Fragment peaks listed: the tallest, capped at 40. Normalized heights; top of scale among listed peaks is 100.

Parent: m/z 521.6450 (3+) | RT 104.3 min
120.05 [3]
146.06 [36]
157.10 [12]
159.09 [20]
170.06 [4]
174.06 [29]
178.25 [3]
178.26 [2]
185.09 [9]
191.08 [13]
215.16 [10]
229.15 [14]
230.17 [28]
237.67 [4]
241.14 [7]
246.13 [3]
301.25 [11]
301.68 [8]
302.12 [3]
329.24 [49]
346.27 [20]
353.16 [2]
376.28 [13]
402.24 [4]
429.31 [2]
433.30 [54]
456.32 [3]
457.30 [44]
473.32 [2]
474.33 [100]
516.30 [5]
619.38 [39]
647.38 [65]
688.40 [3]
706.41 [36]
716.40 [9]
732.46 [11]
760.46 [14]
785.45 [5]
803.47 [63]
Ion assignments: y1 +K(tmt) at 376.28, y2 +G at 433.30, y3 +W at 619.38, y4 +S at 706.41, y5 +P at 803.47, y5++ at 402.24, b1 +(tmt)-V at 329.24, b2 +Q at 457.30, b3 +W(kyn) at 647.38, b4 +I at 760.46, y3-NH3++ at 301.68, y4-H2O at 688.40, y5-H2O at 785.45, a1 at 301.25, a2 at 429.31, a4 at 732.46, int. PS-CO at 157.10, int. PS at 185.09, imm. W at 159.09, tag ion at 230.17
Suggested sequence: (tmt)-VQW(kyn)IPSWGK(tmt)
Assignment confidence: 90%
Modified residues: a TMT 6/10/11-plex tag on the N-terminus, oxidation to kynurenine on W3 and a TMT 6/10/11-plex tag on K9
Chemical formula: C69[13C]8H117N15[15N]2O17
Calculated mass: 1561.9022 Da
Explained intensity: 64%
Cleavages seen: 8 of 8
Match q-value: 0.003
Source protein: Isoleucine--tRNA ligase (ileS, B8FT35)
Protein's organism: Desulfitobacterium hafniense
Precursor neutral mass: 1561.913 Da
Order taken from the database: none

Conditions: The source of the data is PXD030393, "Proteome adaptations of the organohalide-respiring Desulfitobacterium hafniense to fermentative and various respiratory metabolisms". In terms of species, the sample is from Desulfitobacterium hafniense DCB-2. Experimental condition: strain: DCB-2; material: cells; extract: OFF-Gel peptide fraction; fraction: 12. Peptides were generated by digestion with trypsin. These are HCD spectra acquired on Orbitrap Fusion Lumos.